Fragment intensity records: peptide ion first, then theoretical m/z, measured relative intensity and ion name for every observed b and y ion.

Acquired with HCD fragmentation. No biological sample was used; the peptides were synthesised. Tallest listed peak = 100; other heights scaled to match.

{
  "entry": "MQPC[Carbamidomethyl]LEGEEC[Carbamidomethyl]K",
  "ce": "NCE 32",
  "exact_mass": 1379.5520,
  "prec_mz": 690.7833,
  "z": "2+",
  "peaks": {"147.113": [5, "y1"], "260.106": [27, "b2"], "307.143": [15, "y2"], "436.186": [6, "y3"], "512.707": [3, "y8(2+)"], "561.234": [51, "y9(2+)"], "565.229": [3, "y4"], "622.250": [25, "y5"], "751.293": [18, "y6"], "864.377": [29, "y7"], "1024.407": [24, "y8"], "1121.460": [100, "y9"]}
}

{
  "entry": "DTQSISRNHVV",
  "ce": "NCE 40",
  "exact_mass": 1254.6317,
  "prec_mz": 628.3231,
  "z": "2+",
  "peaks": {"118.086": [14, "y1"], "217.082": [43, "b2"], "217.155": [22, "y2"], "345.140": [14, "b3"], "354.214": [13, "y3"], "394.698": [5, "b7(2+)"], "432.173": [22, "b4"], "468.257": [11, "y4"], "520.249": [43, "b9(2+)"], "569.784": [4, "b10(2+)"], "624.358": [11, "y5"], "711.390": [69, "y6"], "788.390": [26, "b7"], "824.474": [38, "y7"], "902.433": [98, "b8"], "911.506": [100, "y8"], "1039.492": [51, "b9"]}
}

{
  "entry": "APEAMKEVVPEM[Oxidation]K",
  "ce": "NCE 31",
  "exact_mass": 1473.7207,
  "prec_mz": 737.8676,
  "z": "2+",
  "peaks": {"147.113": [9, "y1"], "169.097": [13, "b2"], "294.148": [34, "y2"], "298.140": [25, "b3"], "369.177": [22, "b4"], "423.191": [3, "y3"], "424.215": [11, "y7(2+)"], "488.263": [1, "y8(2+)"], "500.217": [15, "b5"], "520.244": [100, "y4"], "553.783": [1, "y9(2+)"], "589.301": [4, "y10(2+)"], "591.297": [2, "b11(2+)"], "619.312": [16, "y5"], "628.312": [11, "b6"], "653.823": [3, "y11(2+)"], "664.815": [1, "b12(2+)"], "702.349": [24, "y12(2+)"], "718.380": [6, "y6"], "757.355": [13, "b7"], "847.423": [13, "y7"], "856.423": [27, "b8"], "955.492": [63, "b9"], "975.518": [13, "y8"], "1106.558": [8, "y9"], "1177.596": [6, "y10"], "1181.587": [11, "b11"], "1306.638": [5, "y11"], "1328.622": [1, "b12"]}
}